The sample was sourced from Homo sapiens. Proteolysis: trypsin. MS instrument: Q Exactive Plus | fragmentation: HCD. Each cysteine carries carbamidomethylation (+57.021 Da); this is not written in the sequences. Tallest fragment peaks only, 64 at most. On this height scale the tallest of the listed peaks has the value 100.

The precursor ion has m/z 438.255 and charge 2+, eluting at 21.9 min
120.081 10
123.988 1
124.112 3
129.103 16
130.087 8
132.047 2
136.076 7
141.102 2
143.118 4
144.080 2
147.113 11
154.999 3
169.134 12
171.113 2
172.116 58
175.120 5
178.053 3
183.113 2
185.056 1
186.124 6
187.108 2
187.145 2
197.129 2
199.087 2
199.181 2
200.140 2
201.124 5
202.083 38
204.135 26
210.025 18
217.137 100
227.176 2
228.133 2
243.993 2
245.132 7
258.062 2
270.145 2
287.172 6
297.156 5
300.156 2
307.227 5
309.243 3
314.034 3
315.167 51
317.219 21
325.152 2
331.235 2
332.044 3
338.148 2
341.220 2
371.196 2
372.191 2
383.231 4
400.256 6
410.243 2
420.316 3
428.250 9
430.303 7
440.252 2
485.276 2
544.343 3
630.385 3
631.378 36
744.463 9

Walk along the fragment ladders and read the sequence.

Precursor m/z = 438.255, charge = 2+, neutral mass = 874.495 Da.

y ladder, read from the C-terminal end, beginning with water plus a proton (19.018):
y1 147.113: +128.095 = K
y2 204.135: +57.022 = G
y3 317.219: +113.084 = L/I
y4 430.303: +113.084 = L/I
y5 544.343: +114.040 = N
y6 631.378: +87.035 = S
y7 744.463: +113.085 = L/I
From the last y ion to the intact peptide (MH+): 131.04 = M

The assignment is MISNLLGK, and calculation gives its mass as 874.495 Da. The ladders do not distinguish L from I.

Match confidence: 99%
Ion assignments: 129.103 [y_1-H2O], 130.087 [y_1-NH3], 143.118 [int(LG-CO)], 147.113 [y_1], 171.113 [int(LG)], 183.113 [int(IS-H2O)], 186.124 [y_2-H2O], 187.108 [y_2-NH3], 199.181 [int(LL-CO)], 200.140 [int(NL-CO)], 201.124 [int(IS)], 202.083 [int(SN)], 204.135 [y_2], 217.137 [a_2], 227.176 [int(LL)], 228.133 [int(NL)], 245.132 [b_2], 297.156 [int(ISN-H2O)], 315.167 [int(ISN)], 317.219 [y_3], 341.220 [int(NLL)], 428.250 [int(ISNL)], 430.303 [y_4], 544.343 [y_5], 631.378 [y_6], 744.463 [y_7]